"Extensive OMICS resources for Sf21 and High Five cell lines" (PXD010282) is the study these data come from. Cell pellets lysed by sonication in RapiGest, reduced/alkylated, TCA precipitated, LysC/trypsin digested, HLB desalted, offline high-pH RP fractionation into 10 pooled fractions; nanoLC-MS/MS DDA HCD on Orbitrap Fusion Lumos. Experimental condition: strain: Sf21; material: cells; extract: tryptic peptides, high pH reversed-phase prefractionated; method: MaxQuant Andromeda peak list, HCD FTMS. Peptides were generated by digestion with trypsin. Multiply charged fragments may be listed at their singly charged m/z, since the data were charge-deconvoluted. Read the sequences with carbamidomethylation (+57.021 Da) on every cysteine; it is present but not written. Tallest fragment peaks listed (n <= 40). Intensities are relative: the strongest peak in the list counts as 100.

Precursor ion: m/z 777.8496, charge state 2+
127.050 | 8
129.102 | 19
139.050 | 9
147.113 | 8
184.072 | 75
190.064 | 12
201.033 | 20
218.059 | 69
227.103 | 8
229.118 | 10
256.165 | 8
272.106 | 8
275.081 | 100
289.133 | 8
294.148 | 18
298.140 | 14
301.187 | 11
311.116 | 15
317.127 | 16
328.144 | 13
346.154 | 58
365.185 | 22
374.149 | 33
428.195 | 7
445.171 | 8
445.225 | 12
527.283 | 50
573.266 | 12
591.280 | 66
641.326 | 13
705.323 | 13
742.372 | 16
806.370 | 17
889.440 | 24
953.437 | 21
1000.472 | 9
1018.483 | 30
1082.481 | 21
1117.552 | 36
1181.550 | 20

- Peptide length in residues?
  Length: 14 residues.

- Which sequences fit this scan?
  GCGVVEFTNPEAM(ox)K
Est. probability: 0.99

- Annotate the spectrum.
  275.08 b3, 218.06 b2, 591.28 y5, 346.15 a4, 527.28 y5-CH4SO, 1117.55 y10-CH4SO, 374.15 b4, 1018.48 y9-CH4SO, 889.44 y8-CH4SO, 365.19 y3, 1082.48 y9, 953.44 y8, 1181.55 y10, 129.10 y1-H2O, 294.15 y2, 806.37 y7, 742.37 y7-CH4SO, 317.13 CGV internal, 298.14 PEA internal, 705.32 y6, 641.33 y6-CH4SO, 573.27 y5-H2O, 190.06 a2, 301.19 y3-CH4SO, 229.12 VE internal, 147.11 y1, 256.17 GVV internal, 227.10 PE internal, 445.17 PEAM(ox) internal

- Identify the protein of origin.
  Myelin expression factor 2 isoform X1 (LOC118273990, A0A9R0DBK3, Spodoptera frugiperda), residues 80 to 93.

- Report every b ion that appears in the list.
  b2, b3 and b4.

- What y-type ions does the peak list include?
  y1, y2, y3, y5, y6, y7, y8, y9 and y10.

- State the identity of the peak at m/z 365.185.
  The peak at m/z 365.185 is the ion y3, which here means the last 3 residues (AMK), charge 1+.